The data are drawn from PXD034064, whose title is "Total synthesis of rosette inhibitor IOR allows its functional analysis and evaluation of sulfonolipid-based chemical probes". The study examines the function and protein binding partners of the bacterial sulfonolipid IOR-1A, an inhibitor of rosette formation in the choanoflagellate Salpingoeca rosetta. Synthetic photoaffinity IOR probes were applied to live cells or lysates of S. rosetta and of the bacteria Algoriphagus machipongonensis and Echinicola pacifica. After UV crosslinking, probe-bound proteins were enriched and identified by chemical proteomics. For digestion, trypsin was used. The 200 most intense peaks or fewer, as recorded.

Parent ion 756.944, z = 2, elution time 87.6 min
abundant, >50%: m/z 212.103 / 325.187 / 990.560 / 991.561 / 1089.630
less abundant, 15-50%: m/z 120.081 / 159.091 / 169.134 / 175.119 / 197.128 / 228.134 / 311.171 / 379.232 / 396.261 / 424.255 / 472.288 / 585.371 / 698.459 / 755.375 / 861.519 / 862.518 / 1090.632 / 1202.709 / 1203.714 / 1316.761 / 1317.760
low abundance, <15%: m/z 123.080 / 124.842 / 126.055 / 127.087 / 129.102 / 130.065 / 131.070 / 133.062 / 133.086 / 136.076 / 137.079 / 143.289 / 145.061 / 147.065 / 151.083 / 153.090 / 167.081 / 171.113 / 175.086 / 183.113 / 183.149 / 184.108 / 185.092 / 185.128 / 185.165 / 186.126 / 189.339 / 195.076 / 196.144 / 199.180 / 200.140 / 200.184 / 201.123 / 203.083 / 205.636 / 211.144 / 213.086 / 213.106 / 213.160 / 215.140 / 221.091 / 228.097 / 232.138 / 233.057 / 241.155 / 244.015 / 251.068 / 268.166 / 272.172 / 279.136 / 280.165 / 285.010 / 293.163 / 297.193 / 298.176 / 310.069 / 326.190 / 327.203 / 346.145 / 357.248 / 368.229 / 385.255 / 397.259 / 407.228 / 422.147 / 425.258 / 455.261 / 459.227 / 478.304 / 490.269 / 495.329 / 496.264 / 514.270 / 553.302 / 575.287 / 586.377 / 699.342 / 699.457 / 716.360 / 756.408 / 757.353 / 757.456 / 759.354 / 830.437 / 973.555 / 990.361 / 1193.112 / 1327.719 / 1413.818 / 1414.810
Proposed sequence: VPNLVEYLISPLR
Match probability: 99%
Elemental formula: C71H117N17O19
Cleavages seen: 11 of 12
Organism: Salpingoeca rosetta
Measured neutral mass: 1511.873 Da
Order taken from the database: P11-L12
Annotation: y1 at 175.119, y3 at 385.255, y4 at 472.288, y5 at 585.371, y6 at 698.459, y7 at 861.519, y8 at 990.560, y9 at 1089.630, y10 at 1202.709, y11 at 1316.761, y12 at 1413.818, b2 at 197.128, b3 at 311.171, b4 at 424.255, y3-NH3 at 368.229, y4-NH3 at 455.261, b3-H2O at 293.163, b4-NH3 at 407.228, a2 at 169.134, a4 at 396.261, internal SP-H2O at 167.081, internal IS-H2O at 183.113, internal PL-CO at 183.149, internal PN-CO at 184.108, internal SP at 185.092, internal LV-CO at 185.165, internal NL-CO at 200.140, internal IS at 201.123, internal PL at 211.144, internal PN at 212.103, internal LV at 213.160, internal NL at 228.134, internal ISP-H2O at 280.165, internal ISP at 298.176, internal PNL at 325.187, internal NLV at 327.203, internal PNLVEY at 716.360, immonium Y at 136.076, immonium Y M+1 at 137.079, internal PN M+1 at 213.106, internal PNL M+1 at 326.190, b4 M+1 at 425.258, y5 M+1 at 586.377, y6 M+1 at 699.457, y7 M+1 at 862.518, y8 M+1 at 991.561, y9 M+1 at 1090.632, y10 M+1 at 1203.714, y11 M+1 at 1317.760, y12 M+1 at 1414.810